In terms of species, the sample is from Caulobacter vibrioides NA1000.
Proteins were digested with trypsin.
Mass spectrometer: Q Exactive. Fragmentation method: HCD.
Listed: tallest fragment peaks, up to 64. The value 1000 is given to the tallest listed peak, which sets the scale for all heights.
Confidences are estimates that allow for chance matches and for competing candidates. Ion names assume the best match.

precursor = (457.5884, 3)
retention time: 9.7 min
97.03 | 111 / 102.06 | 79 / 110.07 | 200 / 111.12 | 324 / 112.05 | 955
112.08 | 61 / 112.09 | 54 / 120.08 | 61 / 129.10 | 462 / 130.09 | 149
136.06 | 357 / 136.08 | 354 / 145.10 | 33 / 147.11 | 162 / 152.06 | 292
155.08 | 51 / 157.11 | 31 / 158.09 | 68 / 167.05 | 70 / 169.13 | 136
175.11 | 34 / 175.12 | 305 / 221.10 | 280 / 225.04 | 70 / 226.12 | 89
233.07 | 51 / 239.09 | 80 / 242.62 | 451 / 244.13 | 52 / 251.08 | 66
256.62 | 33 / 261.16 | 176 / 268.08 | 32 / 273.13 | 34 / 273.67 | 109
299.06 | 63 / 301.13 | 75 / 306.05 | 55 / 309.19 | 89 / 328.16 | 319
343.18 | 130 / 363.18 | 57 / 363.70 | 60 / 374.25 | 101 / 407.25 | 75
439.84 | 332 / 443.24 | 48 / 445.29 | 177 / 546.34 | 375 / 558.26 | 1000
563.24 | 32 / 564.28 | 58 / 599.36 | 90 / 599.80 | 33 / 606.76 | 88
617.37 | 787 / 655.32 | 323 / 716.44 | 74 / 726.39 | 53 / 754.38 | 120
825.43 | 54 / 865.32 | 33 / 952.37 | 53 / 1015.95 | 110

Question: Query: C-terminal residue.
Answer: R (arginine).

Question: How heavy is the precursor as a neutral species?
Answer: M = (m/z − 1.00728) × 3 = 1369.743 Da.

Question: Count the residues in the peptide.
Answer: Residues: 13.

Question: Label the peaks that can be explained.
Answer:
* 558.26 = b(5)
* 617.37 = y(6)
* 546.34 = y(5)
* 655.32 = b(6)
* 328.16 = b(6)^2+
* 175.12 = y(1)
* 445.29 = y(4)
* 754.38 = b(7)
* 273.67 = y(5)^2+
* 374.25 = y(3)
* 599.36 = y(6)-H2O
* 309.19 = y(6)^2+
* 226.12 = int ATA-H2O
* 407.25 = y(8)^2+
* 716.44 = y(7)
* 158.09 = y(1)-NH3
* 112.09 = immonium R-NH3
* 825.43 = b(8)
* 726.39 = a(7)
* 244.13 = int ATA
* 443.24 = b(4)
* 157.11 = y(1)-H2O

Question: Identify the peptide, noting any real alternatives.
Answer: RQASDPVATAAKR
Confidence in the match: 99%

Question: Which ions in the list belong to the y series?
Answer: y1, y3, y4, y5, y6, y7 and y8.